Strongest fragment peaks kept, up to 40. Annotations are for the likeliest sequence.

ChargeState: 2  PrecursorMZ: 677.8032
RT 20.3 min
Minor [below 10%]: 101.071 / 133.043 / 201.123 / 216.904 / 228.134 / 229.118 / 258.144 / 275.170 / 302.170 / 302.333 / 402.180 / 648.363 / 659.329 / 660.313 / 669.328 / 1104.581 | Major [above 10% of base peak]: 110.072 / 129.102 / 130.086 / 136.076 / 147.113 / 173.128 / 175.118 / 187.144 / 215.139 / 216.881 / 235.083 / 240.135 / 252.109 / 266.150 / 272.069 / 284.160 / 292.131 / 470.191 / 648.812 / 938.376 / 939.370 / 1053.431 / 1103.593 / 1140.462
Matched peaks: 101.071 immonium Q, 129.102 y1-H2O, 130.086 y1-NH3, 133.043 immonium C(cam), 147.113 y1, 187.144 a2, 215.139 b2, 258.144 y2-NH3, 275.170 y2, 284.160 b3-H2O, 302.170 b3, 1053.431 y8, 1140.462 y9
First choice: TLSDTC[Carbamidomethyl]C[Carbamidomethyl]ELQK (90%)
Chemical formula: C53H91N15O22S2; Theoretical neutral mass: 1353.5905 Da; Mass error: +1.0 ppm; Bonds covered: 4 of 10; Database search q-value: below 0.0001; Measured neutral mass: 1353.592 Da

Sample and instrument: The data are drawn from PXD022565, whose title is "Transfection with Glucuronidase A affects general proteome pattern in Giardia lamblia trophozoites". Taxon: Giardia duodenalis assemblage B. Trophozoite pellets lysed in 8 M urea, reduced, alkylated, acetone precipitated, trypsin digested; 500 ng injected in triplicate on EASY-nLC 1000 C18 60 min gradient, Q Exactive HF, top-15 data-dependent acquisition. Sample conditions: strain: WBC6; material: trophozoites; genotype: wild type (untransfected); medium: modified TYI-S-33. The sample was digested using trypsin. For these measurements the instrument was Q Exactive HF and fragmentation was done by HCD.